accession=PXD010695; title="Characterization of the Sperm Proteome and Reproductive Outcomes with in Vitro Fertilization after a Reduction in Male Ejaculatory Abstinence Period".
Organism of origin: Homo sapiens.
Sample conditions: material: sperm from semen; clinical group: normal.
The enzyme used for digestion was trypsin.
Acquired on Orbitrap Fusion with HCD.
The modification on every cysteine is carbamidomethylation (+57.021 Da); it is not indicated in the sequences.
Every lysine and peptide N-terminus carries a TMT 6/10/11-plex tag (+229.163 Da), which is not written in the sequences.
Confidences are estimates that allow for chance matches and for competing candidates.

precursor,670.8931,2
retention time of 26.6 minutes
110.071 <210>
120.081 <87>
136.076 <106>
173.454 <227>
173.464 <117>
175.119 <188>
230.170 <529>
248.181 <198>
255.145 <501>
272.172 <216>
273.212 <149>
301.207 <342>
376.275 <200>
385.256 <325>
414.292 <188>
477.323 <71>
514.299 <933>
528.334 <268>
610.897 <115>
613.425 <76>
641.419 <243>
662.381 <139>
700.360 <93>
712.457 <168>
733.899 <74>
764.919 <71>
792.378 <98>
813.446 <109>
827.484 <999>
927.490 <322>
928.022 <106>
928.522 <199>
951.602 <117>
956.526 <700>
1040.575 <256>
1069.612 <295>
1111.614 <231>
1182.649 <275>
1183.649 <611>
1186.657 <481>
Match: AINIADELPR (confidence 99%)
PTMs: only the fixed ones
Chemical formula: C56[13C]4H102N15[15N]O18
Error: +4.0 ppm
Bond coverage: 9 of 9
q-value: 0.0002
Organism: Homo sapiens
Residues the ladder does not order: none
Matched peaks: y1 at 175.119 | whole tag at 230.170 | y2-17 at 255.145 | y2 at 272.172 | a1 at 273.212 | b1 at 301.207 | y3 at 385.256 | b2 at 414.292 | y4 at 514.299 | b3 at 528.334 | a4 at 613.425 | b4 at 641.419 | parent-17^2 at 662.381 | y6 at 700.360 | b5 at 712.457 | y7 at 813.446 | b6 at 827.484 | y8 at 927.490 | b7 at 956.526 | y9 at 1040.575 | b8 at 1069.612